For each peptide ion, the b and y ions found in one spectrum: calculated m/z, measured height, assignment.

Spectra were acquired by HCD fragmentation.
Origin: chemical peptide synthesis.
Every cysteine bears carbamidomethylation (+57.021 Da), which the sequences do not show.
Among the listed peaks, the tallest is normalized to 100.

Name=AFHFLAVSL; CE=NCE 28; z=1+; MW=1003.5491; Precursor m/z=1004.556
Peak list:
(356.172 51) b3+
(503.240 58) b4+
(616.324 62) b5+
(687.361 100) b6+
(786.430 76) b7+
(873.462 15) b8+

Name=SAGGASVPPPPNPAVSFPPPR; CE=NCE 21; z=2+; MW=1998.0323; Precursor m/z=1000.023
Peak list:
(344.156 2) b5+
(431.188 2) b6+
(466.277 2) y4+
(530.257 16) b7+
(627.310 2) b8+
(638.346 2) y12++
(686.872 1) y13++
(700.378 1) y6+
(735.399 100) y14++
(784.933 2) y15++
(918.468 1) b11+
(967.536 1) y9+
(1275.684 1) y12+
(1299.669 2) b15+
(1372.737 4) y13+
(1469.790 48) y14+
(1533.770 1) b17+

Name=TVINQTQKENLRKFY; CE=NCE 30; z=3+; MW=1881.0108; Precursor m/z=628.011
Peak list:
(182.081 22) y1+
(201.123 32) b2+
(314.207 3) b3+
(329.150 4) y2+
(420.740 2) y6++
(457.245 4) y3+
(521.780 5) b9++
(549.309 5) y8++
(556.309 2) b5+
(613.338 9) y9++
(613.346 9) y4+
(663.862 17) y10++
(727.891 20) y11++
(784.913 73) y12++
(785.415 50) b7+
(840.473 6) y6+
(841.455 100) y13++
(850.976 3) b14++
(890.989 6) y14++
(969.515 9) y7+
(1097.610 5) y8+
(1225.669 5) y9+
(1326.716 3) y10+

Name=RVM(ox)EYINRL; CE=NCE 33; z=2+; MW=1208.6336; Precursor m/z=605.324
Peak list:
(132.102 8) y1+
(256.177 10) b2+
(288.203 11) y2+
(348.163 4) b5++
(402.246 11) y3+
(403.212 6) b3+
(404.705 5) b6++
(515.330 14) y4+
(532.255 58) b4+
(539.777 100) b8++
(678.393 76) y5+
(695.318 57) b5+
(807.436 32) y6+
(808.402 67) b6+
(922.445 32) b7+
(954.471 13) y7+
(1053.540 15) y8+

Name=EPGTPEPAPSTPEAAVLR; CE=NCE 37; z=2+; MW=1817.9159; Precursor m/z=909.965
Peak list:
(175.119 14) y1+
(227.103 61) b2+
(284.124 2) b3+
(288.203 5) y2+
(385.172 5) b4+
(387.271 3) y3+
(458.309 5) y4+
(482.225 3) b5+
(520.790 15) y10++
(529.346 22) y5+
(556.309 1) y11++
(604.835 3) y12++
(611.267 1) b6+
(658.388 2) y6+
(717.883 1) y14++
(755.441 40) y7+
(856.489 9) y8+
(943.521 10) y9+
(1040.573 70) y10+
(1111.611 10) y11+
(1208.663 100) y12+
(1337.706 6) y13+
(1434.759 34) y14+
(1592.828 2) y16+

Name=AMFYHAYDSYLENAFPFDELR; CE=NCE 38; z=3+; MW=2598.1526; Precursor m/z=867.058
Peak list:
(175.119 27) y1+
(203.085 4) b2+
(288.203 20) y2+
(350.153 3) b3+
(388.701 10) y6++
(417.246 25) y3+
(532.273 11) y4+
(650.276 15) b5+
(679.341 19) y5+
(721.313 17) b6+
(776.394 100) y6+
(884.376 11) b7+
(923.462 30) y7+
(994.499 14) y8+
(999.403 9) b8+
(1086.435 15) b9+
(1108.542 10) y9+
(1237.585 4) y10+
(1249.498 13) b10+

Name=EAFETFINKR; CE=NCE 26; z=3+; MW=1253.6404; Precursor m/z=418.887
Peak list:
(175.119 8) y1+
(201.087 4) b2+
(209.132 2) y3++
(265.674 6) y4++
(303.214 3) y2+
(339.208 23) y5++
(348.155 2) b3+
(389.732 100) y6++
(417.257 23) y3+
(454.253 97) y7++
(527.788 100) y8++
(530.341 31) y4+
(563.306 11) y9++
(677.409 19) y5+
(778.457 27) y6+
(907.500 5) y7+

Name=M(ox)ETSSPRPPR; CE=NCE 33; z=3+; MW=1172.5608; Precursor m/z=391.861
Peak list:
(175.119 44) y1+
(272.172 8) y2+
(311.693 41) y5++
(355.209 43) y6++
(369.224 44) y3+
(398.725 72) y7++
(449.249 100) y8++
(513.770 36) y9++

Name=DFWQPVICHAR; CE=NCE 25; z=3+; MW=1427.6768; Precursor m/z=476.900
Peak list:
(175.119 1) y1+
(246.156 2) y2+
(263.103 12) b2+
(272.126 1) y4++
(328.668 4) y5++
(383.215 5) y3+
(426.729 100) y7++
(449.182 5) b3+
(490.758 5) y8++
(543.246 12) y4+
(577.241 1) b4+
(583.798 20) y9++
(656.330 20) y5+
(657.332 4) y10++
(755.398 6) y6+
(852.451 64) y7+
(980.509 1) y8+

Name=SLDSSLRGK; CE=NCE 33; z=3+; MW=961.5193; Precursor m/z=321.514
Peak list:
(147.113 24) y1+
(201.123 17) b2+
(204.134 11) y2+
(237.163 3) y4++
(280.679 18) y5++
(324.195 19) y6++
(360.235 20) y3+
(381.709 4) y7++
(473.319 43) y4+
(560.352 100) y5+
(647.383 34) y6+
(762.410 19) y7+

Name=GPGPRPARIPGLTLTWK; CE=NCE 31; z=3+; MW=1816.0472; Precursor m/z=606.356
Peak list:
(147.113 41) y1+
(155.081 3) b2+
(212.103 1) b3+
(233.132 1) b5++
(333.192 25) y2+
(395.228 13) b8++
(434.240 6) y3+
(451.770 2) b9++
(458.269 5) y8++
(465.257 2) b5+
(514.811 1) y9++
(528.807 1) b11++
(547.324 1) y4+
(562.310 1) b6+
(585.349 6) b12++
(633.347 1) b7+
(635.873 20) b13++
(648.372 2) y5+
(676.906 2) y12++
(692.415 32) b14++
(742.938 100) b15++
(818.477 3) y7+
(835.978 48) b16++
(915.530 6) y8+
(1028.614 1) y9+

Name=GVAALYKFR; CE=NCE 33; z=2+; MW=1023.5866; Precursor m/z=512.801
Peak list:
(157.097 47) b2+
(175.119 12) y1+
(228.134 53) b3+
(299.171 24) b4+
(307.176 6) y4++
(322.187 13) y2+
(363.719 20) y5++
(399.237 31) y6++
(412.255 4) b5+
(434.756 60) y7++
(450.282 28) y3+
(484.290 5) y8++
(575.319 1) b6+
(613.346 96) y4+
(726.430 72) y5+
(797.467 62) y6+
(850.482 1) b8+
(868.504 100) y7+

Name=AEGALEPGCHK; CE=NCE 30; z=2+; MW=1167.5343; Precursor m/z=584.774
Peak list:
(147.113 14) y1+
(201.087 21) b2+
(258.108 23) b3+
(284.172 3) y2+
(329.146 12) b4+
(442.230 7) b5+
(484.735 14) y9++
(501.224 3) y4+
(549.256 3) y10++
(598.277 100) y5+
(727.319 21) y6+
(840.403 30) y7+
(911.440 7) y8+
(968.462 35) y9+